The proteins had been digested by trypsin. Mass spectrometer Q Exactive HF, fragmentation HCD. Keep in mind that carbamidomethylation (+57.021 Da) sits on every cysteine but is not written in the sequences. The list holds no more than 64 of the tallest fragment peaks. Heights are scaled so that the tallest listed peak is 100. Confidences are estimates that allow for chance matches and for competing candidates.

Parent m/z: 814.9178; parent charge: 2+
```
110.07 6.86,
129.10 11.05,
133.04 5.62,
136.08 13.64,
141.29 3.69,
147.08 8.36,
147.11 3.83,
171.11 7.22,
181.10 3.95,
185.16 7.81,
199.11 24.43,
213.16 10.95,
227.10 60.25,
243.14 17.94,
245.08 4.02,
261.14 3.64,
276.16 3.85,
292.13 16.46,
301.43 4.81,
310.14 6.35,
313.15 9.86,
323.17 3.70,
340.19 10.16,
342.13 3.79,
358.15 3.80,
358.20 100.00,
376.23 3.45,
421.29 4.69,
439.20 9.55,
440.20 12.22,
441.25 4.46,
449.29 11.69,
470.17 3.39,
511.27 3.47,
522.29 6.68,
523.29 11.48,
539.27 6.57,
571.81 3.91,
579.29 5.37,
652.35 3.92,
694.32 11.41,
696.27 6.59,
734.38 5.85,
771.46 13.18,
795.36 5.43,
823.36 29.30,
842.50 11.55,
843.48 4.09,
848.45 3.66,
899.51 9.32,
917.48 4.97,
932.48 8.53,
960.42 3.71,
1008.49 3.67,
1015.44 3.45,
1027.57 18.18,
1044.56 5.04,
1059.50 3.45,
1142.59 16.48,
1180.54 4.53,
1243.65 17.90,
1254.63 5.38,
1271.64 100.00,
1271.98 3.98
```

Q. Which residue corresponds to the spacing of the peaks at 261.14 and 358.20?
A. Measured gap 97.06 versus residue mass 97.05: a match to proline (P).

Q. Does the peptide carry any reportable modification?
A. No modifications to list.

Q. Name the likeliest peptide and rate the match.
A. VLVHPPQAGQDEPEL
Conf.: confident

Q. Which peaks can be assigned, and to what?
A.
imm(H)	110.07
a2	185.16
int(EP-CO)	199.11
b2	213.16
int(EP)	227.10
y2-H2O	243.14
int(DE)	245.08
y2	261.14
int(PPQ)	323.17
y3-H2O	340.19
int(DEP)	342.13
y3	358.20
a4	421.29
b9-H2O^2+	441.25
b4	449.29
b11^2+	571.81
int(PPQAGQ)	579.29
b7	771.46
b8	842.50
b9	899.51
b10	1027.57
b11	1142.59
y11	1180.54
a12	1243.65
b12-NH3	1254.63
b12	1271.64

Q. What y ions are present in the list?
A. y2, y3 and y11.

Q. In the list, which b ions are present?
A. b2, b4, b7, b8, b9, b10, b11 and b12.

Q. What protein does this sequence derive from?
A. ATP-dependent Clp protease proteolytic subunit (clpp, Q502B9), residues 215 to 229.